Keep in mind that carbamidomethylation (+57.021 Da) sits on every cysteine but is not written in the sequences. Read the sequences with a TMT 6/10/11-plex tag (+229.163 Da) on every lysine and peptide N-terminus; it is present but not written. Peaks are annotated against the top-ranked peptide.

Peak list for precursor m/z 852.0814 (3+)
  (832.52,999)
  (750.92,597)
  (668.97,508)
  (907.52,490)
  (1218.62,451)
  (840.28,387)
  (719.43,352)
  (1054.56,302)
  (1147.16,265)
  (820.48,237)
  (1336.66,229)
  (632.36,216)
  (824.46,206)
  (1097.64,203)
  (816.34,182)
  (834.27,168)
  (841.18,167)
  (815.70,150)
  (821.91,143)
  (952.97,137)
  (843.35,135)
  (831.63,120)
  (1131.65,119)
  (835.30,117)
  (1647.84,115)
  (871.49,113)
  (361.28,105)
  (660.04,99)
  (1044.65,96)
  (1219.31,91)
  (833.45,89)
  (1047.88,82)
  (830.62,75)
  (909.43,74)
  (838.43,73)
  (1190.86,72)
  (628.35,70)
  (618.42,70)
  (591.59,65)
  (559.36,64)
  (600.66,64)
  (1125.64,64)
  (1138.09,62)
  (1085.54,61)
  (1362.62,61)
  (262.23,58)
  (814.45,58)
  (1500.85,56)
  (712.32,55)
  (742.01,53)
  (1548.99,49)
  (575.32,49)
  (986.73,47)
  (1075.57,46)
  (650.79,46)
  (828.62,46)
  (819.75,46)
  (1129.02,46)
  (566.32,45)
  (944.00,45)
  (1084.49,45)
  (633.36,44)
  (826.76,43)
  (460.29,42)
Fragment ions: 262.23: y2, 361.28: y3, 460.29: y4, 559.36: b3, 566.32: b8²⁺, 575.32: y5, 632.36: y6, 633.36: y6 13C, 660.04: y13-H2O²⁺, 668.97: y13²⁺, 712.32: y14²⁺, 719.43: y7 or b4, 742.01: b12-H2O²⁺, 750.92: b12²⁺, 814.45: b5-H2O, 815.70: b13-H2O²⁺, 820.48: y8, 824.46: b13²⁺, 832.52: b5, 833.45: b5 13C, 907.52: y9, 952.97: b16-H2O²⁺, 1044.65: b7, 1047.88: b18²⁺, 1054.56: y10, 1097.64: b19²⁺, 1125.64: y11, 1131.65: b8, 1138.09: b20-H2O²⁺, 1147.16: b20²⁺, 1190.86: b21²⁺, 1218.62: b9, 1336.66: y13, 1500.85: b12, 1647.84: b13
Putative peptide: TDICLPDSSPNAFSTSGDVVSR
Probability: 0.99
Calculated mass: 2553.2220 Da | Error: +0.2 ppm | Intensity explained: 72% | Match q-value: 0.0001 | Measured neutral mass: 2553.222 Da | Order not shown by the fragments: T1-I3, C4-L5, P6-D7, P10-N11, T15-S16

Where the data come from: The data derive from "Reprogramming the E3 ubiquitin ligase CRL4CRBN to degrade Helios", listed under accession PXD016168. The sample under study is from Homo sapiens. Digest: trypsin. Instrument and fragmentation method: Orbitrap Fusion Lumos, CID. Expect fragment mass errors of up to 0.5 m/z.